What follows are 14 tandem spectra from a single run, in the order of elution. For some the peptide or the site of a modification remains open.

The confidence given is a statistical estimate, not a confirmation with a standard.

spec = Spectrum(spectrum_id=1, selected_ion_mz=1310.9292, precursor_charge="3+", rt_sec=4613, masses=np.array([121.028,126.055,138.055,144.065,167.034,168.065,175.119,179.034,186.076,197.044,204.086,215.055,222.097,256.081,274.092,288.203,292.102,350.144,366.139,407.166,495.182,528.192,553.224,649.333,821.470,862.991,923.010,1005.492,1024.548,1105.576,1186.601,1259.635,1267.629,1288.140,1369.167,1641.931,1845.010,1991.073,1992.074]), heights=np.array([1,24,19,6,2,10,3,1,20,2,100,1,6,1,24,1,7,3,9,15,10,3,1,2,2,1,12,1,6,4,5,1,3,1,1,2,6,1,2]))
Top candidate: not identified
Neutral mass: 3929.766 Da

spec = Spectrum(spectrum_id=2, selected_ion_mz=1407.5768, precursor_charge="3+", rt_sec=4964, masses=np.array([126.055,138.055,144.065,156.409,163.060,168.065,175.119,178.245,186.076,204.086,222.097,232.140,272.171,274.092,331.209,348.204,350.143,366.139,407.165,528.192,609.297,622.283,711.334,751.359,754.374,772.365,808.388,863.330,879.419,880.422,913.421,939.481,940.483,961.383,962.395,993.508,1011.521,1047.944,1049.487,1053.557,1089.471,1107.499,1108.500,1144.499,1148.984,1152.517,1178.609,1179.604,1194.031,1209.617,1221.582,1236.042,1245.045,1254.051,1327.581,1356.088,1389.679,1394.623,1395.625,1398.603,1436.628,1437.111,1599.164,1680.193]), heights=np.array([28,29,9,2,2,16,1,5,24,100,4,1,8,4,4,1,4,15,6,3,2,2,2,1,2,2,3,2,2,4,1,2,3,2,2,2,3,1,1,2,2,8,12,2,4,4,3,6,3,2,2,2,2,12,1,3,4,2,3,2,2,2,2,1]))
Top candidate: LPHDC(cam)FQNATNSFYYDVGR plus an N-glycan near 1915 Da; its composition is open, taking the precursor as the M+2 isotope peak
Probability correct: 90%
Not ruled out: none close
Neutral mass: 4219.709 Da
Peak identities:
m/z 175.119: y1
m/z 232.140: y2
m/z 331.209: y3
m/z 609.297: y5
m/z 772.365: y6
m/z 348.204: b3
m/z 138.055: HexNAc fragment
m/z 144.065: HexNAc fragment
m/z 168.065: HexNAc-2H2O
m/z 186.076: HexNAc-H2O
m/z 204.086: HexNAc
m/z 366.139: HexHexNAc
m/z 528.192: Hex2HexNAc
m/z 1152.517: Y0++
m/z 1254.051: Y1++
m/z 1436.628: Y3++
m/z 350.143: int(PHD)

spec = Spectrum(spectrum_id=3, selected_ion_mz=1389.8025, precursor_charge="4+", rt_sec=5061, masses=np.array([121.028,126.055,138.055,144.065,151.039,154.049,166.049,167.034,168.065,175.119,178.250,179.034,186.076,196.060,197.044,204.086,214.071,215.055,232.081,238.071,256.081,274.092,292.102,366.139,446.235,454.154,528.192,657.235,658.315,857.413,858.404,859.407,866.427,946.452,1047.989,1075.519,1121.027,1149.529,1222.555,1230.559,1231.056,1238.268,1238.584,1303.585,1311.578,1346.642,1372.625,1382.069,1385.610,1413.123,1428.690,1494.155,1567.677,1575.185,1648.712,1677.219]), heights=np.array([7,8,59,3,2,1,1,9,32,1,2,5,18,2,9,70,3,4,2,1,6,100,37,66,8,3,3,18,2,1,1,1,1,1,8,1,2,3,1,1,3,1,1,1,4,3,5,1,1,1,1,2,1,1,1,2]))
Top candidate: unidentified
Neutral mass: 5555.181 Da

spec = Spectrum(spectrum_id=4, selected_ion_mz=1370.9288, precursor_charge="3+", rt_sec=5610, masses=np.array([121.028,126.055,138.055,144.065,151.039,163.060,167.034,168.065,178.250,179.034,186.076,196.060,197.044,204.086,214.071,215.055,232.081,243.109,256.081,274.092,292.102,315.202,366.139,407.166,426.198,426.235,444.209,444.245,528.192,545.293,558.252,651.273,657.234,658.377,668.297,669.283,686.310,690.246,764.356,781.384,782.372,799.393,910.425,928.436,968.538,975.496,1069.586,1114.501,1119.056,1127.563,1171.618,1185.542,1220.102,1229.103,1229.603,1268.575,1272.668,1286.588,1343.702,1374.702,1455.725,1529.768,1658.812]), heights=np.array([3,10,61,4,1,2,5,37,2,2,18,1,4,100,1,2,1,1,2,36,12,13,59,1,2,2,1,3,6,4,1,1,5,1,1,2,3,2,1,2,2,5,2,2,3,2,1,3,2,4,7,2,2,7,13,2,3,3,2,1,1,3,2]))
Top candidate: ADGTVNQIEGEATPVNLTEPAK, glycosylated (about 1857 Da of glycan, composition uncertain)
Probability correct: 90%
Not ruled out: none close
Neutral mass: 4109.765 Da
Peak identities:
m/z 315.202: y3
m/z 444.245: y4
m/z 545.293: y5
m/z 658.377: y6
m/z 968.538: y9
m/z 1069.586: y10
m/z 1455.725: y14
m/z 444.209: b5
m/z 558.252: b6
m/z 686.310: b7
m/z 799.393: b8
m/z 928.436: b9
m/z 1114.501: b11
m/z 1185.542: b12
m/z 1286.588: b13
m/z 426.235: y4-H2O
m/z 426.198: b5-H2O
m/z 668.297: b7-H2O
m/z 669.283: b7-NH3
m/z 781.384: b8-H2O
m/z 782.372: b8-NH3
m/z 910.425: b9-H2O
m/z 1268.575: b13-H2O
m/z 138.055: HexNAc fragment
m/z 144.065: HexNAc fragment
m/z 168.065: HexNAc-2H2O
m/z 186.076: HexNAc-H2O
m/z 204.086: HexNAc
m/z 274.092: NeuAc-H2O
m/z 292.102: NeuAc
m/z 366.139: HexHexNAc
m/z 528.192: Hex2HexNAc
m/z 657.234: HexHexNAcNeuAc
m/z 1127.563: Y0++
m/z 1229.103: Y1++
m/z 243.109: int(NQ)
m/z 1229.603: Y1++ isotope

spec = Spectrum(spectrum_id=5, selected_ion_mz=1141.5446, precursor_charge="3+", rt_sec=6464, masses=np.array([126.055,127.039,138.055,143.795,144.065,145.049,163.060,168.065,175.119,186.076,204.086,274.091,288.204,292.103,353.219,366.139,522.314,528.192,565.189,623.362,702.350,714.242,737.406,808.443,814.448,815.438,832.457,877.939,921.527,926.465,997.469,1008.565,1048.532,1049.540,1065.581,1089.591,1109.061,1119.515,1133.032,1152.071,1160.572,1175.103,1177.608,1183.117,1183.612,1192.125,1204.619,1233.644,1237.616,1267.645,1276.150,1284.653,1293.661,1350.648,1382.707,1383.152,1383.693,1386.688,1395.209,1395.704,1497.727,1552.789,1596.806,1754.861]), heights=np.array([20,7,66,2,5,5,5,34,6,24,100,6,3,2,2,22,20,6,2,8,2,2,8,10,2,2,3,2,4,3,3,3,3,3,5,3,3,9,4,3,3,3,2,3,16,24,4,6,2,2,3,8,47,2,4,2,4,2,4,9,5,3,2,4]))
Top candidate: LGLSFNSISAVDNGSLANTPHLR with an N-glycan of about 1038 Da, composition not settled, taking the precursor as the M+1 isotope peak
Probability correct: 90%
Not ruled out: none close
Neutral mass: 3421.612 Da
Peak identities:
m/z 175.119: y1
m/z 288.204: y2
m/z 522.314: y4
m/z 623.362: y5
m/z 737.406: y6
m/z 808.443: y7
m/z 921.527: y8
m/z 1008.565: y9
m/z 1065.581: y10
m/z 832.457: b8
m/z 1089.591: b11
m/z 1204.619: b12
m/z 1048.532: b21++
m/z 353.219: b4-H2O
m/z 702.350: b7-NH3
m/z 814.448: b8-H2O
m/z 138.055: HexNAc fragment
m/z 144.065: HexNAc fragment
m/z 168.065: HexNAc-2H2O
m/z 186.076: HexNAc-H2O
m/z 204.086: HexNAc
m/z 366.139: HexHexNAc
m/z 528.192: Hex2HexNAc
m/z 1192.125: Y0++
m/z 1293.661: Y1++
m/z 1395.209: Y2++
m/z 1395.704: Y2++ isotope

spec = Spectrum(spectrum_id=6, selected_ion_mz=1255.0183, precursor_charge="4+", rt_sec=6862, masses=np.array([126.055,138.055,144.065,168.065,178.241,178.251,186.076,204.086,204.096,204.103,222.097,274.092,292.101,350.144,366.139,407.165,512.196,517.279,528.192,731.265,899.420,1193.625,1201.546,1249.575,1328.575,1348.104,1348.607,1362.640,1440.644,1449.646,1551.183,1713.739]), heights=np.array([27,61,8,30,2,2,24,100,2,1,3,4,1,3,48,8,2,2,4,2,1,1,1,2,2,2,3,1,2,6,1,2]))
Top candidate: no confident match
Neutral mass: 5016.044 Da

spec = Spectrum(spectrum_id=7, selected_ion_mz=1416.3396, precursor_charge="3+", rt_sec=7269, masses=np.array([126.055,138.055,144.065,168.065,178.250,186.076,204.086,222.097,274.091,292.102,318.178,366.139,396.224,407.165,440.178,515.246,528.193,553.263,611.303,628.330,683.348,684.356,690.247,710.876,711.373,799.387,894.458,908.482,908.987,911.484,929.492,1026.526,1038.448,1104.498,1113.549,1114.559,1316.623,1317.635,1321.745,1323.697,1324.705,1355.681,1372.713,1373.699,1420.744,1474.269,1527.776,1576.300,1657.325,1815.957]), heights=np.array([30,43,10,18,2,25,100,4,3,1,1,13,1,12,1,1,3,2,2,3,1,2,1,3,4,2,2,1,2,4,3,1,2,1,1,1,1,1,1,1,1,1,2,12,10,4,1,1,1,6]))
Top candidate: IADTNITSIPQGLPPSLTELHLDGNK with an N-glycan of about 1502 Da, composition not settled, taking the precursor as the M+1 isotope peak
Probability correct: 90%
Not ruled out: none close
Neutral mass: 4245.997 Da
Peak identities:
m/z 318.178: y3
m/z 683.348: y6
m/z 1026.526: y9
m/z 1323.697: y12
m/z 1420.744: y13
m/z 710.876: y13++
m/z 1815.957: y17
m/z 908.482: y17++
m/z 515.246: b5
m/z 628.330: b6
m/z 929.492: b9
m/z 1324.705: b13
m/z 611.303: b6-NH3
m/z 711.373: b7-H2O
m/z 799.387: b8-NH3
m/z 911.484: b9-H2O
m/z 138.055: HexNAc fragment
m/z 144.065: HexNAc fragment
m/z 168.065: HexNAc-2H2O
m/z 186.076: HexNAc-H2O
m/z 204.086: HexNAc
m/z 366.139: HexHexNAc
m/z 528.193: Hex2HexNAc
m/z 1372.713: Y0++
m/z 1474.269: Y1++
m/z 396.224: int(IPQG)
m/z 908.987: y17++ isotope

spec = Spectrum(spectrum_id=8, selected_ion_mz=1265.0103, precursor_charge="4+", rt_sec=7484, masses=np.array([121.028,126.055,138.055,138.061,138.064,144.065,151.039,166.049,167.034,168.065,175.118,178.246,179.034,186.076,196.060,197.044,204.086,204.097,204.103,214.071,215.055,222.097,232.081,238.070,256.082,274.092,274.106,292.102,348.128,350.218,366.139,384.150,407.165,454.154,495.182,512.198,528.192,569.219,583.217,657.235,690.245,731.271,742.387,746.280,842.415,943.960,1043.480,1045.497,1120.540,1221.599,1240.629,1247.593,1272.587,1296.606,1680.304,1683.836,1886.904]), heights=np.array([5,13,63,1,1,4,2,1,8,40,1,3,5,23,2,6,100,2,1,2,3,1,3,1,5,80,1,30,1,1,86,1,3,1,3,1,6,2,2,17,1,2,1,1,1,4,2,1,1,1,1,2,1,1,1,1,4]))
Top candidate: LAN(HexNAc6Hex7Fuc1NeuAc3)LTQGEDQYYLR at M+1
Probability correct: 90%
Not ruled out: none close
Theoretical neutral mass: 5055.0166 Da
Neutral mass: 5056.012 Da (M+1 peak)
Peak identities:
m/z 175.118: y1
m/z 742.387: y5
m/z 1043.480: y8
m/z 1272.587: y10
m/z 138.055: HexNAc fragment
m/z 144.065: HexNAc fragment
m/z 168.065: HexNAc-2H2O
m/z 186.076: HexNAc-H2O
m/z 204.086: HexNAc
m/z 274.092: NeuAc-H2O
m/z 292.102: NeuAc
m/z 366.139: HexHexNAc
m/z 512.198: HexHexNAcFuc
m/z 528.192: Hex2HexNAc
m/z 657.235: HexHexNAcNeuAc
m/z 842.415: Y0++
m/z 943.960: Y1++
m/z 1045.497: Y2++
m/z 1683.836: Y0
m/z 1886.904: Y1

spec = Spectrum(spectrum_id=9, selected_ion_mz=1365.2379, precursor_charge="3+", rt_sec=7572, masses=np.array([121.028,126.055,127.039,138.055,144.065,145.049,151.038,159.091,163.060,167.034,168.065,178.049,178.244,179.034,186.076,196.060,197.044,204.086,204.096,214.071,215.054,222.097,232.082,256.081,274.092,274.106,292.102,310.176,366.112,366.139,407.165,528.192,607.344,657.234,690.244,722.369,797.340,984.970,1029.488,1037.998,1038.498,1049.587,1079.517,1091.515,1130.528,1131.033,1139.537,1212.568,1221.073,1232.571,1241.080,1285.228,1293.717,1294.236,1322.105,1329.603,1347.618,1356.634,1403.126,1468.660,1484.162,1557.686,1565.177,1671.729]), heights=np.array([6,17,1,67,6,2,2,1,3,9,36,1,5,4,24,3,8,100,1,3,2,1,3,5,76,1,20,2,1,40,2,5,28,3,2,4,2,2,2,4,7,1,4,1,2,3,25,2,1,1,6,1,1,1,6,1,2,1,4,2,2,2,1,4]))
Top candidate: YFWYHN(HexNAc3Hex6Fuc1NeuAc1)DTLLDPSLYK
Probability correct: 90%
Not ruled out: none close
Theoretical neutral mass: 4092.6920 Da
Mass error: -0.0 ppm
Neutral mass: 4092.692 Da
Peak identities:
m/z 310.176: y2
m/z 607.344: y5
m/z 722.369: y6
m/z 1049.587: y9
m/z 797.340: b5
m/z 1468.660: b11
m/z 138.055: HexNAc fragment
m/z 144.065: HexNAc fragment
m/z 168.065: HexNAc-2H2O
m/z 186.076: HexNAc-H2O
m/z 204.086: HexNAc
m/z 274.092: NeuAc-H2O
m/z 292.102: NeuAc
m/z 366.139: HexHexNAc
m/z 528.192: Hex2HexNAc
m/z 657.234: HexHexNAcNeuAc
m/z 1037.998: Y0++
m/z 1139.537: Y1++
m/z 1212.568: Y1+Fuc++
m/z 1241.080: Y2++
m/z 1322.105: Y3++
m/z 1403.126: Y4++
m/z 1484.162: Y5++
m/z 159.091: W immonium
m/z 1038.498: Y0++ isotope

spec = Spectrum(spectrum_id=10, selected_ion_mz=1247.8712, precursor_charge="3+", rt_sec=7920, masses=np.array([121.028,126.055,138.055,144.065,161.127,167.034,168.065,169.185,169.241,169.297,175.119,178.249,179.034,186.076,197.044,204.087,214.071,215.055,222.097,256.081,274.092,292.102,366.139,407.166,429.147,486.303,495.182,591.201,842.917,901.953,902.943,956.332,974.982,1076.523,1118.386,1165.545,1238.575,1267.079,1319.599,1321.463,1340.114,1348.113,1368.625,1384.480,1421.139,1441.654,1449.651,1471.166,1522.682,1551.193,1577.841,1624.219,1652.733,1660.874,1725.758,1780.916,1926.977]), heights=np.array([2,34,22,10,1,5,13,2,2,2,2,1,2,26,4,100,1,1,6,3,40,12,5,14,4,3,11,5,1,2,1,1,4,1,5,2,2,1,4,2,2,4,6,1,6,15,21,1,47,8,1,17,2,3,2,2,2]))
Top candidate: no reliable match
Neutral mass: 3740.592 Da

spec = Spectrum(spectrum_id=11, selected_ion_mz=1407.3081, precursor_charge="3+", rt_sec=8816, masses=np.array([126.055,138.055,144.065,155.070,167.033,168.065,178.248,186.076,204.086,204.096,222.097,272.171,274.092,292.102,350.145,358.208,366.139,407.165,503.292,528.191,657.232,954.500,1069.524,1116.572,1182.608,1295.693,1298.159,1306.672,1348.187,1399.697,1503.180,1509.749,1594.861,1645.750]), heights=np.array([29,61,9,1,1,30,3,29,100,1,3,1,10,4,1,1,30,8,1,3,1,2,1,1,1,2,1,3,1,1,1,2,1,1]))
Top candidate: AFENVTDLQWLILDHNLLENSK with an N-glycan of about 1607 Da, composition not settled, taking the precursor as the M+1 isotope peak
Probability correct: 90%
Not ruled out: none close
Neutral mass: 4218.902 Da
Peak identities:
m/z 954.500: y8
m/z 1069.524: y9
m/z 1182.608: y10
m/z 1295.693: y11
m/z 1594.861: y13
m/z 138.055: HexNAc fragment
m/z 144.065: HexNAc fragment
m/z 168.065: HexNAc-2H2O
m/z 186.076: HexNAc-H2O
m/z 204.086: HexNAc
m/z 366.139: HexHexNAc
m/z 528.191: Hex2HexNAc
m/z 1306.672: Y0++
m/z 1509.749: Y2++

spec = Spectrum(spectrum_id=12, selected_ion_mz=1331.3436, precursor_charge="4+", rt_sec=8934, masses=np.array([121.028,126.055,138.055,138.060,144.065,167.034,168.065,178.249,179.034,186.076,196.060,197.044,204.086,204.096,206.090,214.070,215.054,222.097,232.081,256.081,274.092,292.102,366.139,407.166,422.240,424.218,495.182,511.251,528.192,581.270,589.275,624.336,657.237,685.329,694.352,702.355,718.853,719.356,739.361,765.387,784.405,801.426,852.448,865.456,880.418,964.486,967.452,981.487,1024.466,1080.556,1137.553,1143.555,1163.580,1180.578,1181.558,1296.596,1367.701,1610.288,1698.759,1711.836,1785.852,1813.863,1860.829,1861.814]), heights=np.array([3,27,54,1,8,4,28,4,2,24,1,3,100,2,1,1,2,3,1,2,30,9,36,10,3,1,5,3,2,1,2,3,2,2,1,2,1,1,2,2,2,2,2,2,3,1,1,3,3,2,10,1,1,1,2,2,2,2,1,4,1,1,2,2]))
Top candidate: LSHNELADSGIPGNSFNVSSLVELDLSYNK, glycosylated (about 2102 Da of glycan, composition uncertain), taking the precursor as the M+1 isotope peak
Probability correct: 90%
Not ruled out: none close
Neutral mass: 5321.345 Da
Peak identities:
m/z 424.218: y3
m/z 511.251: y4
m/z 624.336: y5
m/z 739.361: y6
m/z 852.448: y7
m/z 981.487: y8
m/z 1080.556: y9
m/z 1367.701: y12
m/z 581.270: b5
m/z 694.352: b6
m/z 765.387: b7
m/z 880.418: b8
m/z 967.452: b9
m/z 1024.466: b10
m/z 1137.553: b11
m/z 204.096: y3-NH3++
m/z 138.055: HexNAc fragment
m/z 144.065: HexNAc fragment
m/z 168.065: HexNAc-2H2O
m/z 186.076: HexNAc-H2O
m/z 204.086: HexNAc
m/z 366.139: HexHexNAc
m/z 528.192: Hex2HexNAc
m/z 1610.288: Y0++
m/z 1711.836: Y1++

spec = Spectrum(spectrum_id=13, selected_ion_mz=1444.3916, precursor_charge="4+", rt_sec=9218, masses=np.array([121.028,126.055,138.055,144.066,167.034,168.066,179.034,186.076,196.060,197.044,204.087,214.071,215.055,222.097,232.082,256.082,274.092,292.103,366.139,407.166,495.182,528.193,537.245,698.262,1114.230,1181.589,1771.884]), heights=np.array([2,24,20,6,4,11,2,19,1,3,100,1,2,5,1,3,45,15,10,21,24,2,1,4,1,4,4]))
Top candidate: no confident match
Neutral mass: 5773.537 Da

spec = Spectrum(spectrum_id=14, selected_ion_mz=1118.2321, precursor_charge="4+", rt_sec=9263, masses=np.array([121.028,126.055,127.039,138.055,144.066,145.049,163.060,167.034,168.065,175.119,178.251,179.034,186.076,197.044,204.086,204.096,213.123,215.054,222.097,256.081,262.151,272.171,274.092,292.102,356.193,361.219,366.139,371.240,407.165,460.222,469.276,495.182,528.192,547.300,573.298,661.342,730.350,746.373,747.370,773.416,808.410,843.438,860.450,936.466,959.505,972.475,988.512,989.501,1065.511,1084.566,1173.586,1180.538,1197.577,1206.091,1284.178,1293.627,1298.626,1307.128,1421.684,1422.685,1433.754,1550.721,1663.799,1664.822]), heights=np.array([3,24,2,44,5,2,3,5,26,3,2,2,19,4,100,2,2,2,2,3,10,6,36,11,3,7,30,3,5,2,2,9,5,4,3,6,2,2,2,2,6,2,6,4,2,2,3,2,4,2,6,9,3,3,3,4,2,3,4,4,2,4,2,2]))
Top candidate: no confident match
Neutral mass: 4468.899 Da

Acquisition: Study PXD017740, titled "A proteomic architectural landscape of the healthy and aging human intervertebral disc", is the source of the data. Source species: Homo sapiens. Spatial proteomics of human lumbar intervertebral discs from a young and an aged cadaver, sampling 11 locations (outer and inner annulus fibrosus, nucleus pulposus and transition zone) across three disc levels to build a reference proteome and describe age-related changes. Sample conditions: material: intervertebral disc; extract: 4M guanidine hydrochloride extract, tryptic peptides; fraction: high pH reversed-phase fraction 2. Proteins were digested with trypsin. Spectra were recorded on Orbitrap Fusion Lumos using HCD fragmentation.